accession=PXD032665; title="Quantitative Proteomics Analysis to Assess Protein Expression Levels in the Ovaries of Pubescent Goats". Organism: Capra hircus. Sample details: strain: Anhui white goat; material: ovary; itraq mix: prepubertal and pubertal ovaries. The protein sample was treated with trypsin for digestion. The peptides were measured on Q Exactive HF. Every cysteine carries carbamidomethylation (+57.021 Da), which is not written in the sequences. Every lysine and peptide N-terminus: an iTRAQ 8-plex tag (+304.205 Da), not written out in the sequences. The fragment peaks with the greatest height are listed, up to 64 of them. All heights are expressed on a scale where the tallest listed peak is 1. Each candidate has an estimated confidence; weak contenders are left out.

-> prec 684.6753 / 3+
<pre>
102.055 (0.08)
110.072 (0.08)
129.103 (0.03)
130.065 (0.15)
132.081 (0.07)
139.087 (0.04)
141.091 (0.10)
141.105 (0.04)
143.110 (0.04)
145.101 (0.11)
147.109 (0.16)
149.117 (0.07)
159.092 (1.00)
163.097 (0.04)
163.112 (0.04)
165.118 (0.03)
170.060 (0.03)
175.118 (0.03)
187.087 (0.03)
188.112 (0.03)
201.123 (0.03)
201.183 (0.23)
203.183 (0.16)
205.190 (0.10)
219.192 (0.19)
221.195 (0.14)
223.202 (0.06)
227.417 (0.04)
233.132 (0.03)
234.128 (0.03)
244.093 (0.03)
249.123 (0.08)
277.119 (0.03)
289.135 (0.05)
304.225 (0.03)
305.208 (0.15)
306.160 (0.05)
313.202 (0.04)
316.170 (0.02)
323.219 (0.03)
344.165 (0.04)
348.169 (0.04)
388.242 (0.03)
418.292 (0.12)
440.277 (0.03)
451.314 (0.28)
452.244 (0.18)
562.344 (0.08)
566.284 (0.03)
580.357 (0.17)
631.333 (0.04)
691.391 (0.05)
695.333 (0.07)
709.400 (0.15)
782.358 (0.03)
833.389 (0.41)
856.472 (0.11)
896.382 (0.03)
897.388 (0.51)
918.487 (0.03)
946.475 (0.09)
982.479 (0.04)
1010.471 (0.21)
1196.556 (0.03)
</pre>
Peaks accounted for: 451.31 (y(1) +K), 580.36 (y(2) +E), 709.40 (y(3) +E), 856.47 (y(4) +F), 452.24 (b(1) +M[Oxidation]), 566.28 (b(2) +N), 695.33 (b(3) +E), 782.36 (b(4) +S), 897.39 (b(5) +D), 1010.47 (b(6) +I), 1196.56 (b(7) +W), 562.34 (y(2)-18), 691.39 (y(3)-18), 631.33 (b(3)-64), 833.39 (b(5)-64), 946.48 (b(6)-64), 982.48 (a(6)), 244.09 (int. NE), 249.12 (int. FE-28), 277.12 (int. FE), 102.06 (imm(E)), 159.09 (imm(W)), 305.21 (cleaved tag)
Shortlist:
1) M[Oxidation]NESDIWFEEK	99%
PTMs: oxidation on M1
Error: -4.4 ppm
Explained intensity: 59%
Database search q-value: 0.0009
Precursor neutral mass: 2051.004 Da
Residues the ladder does not order: none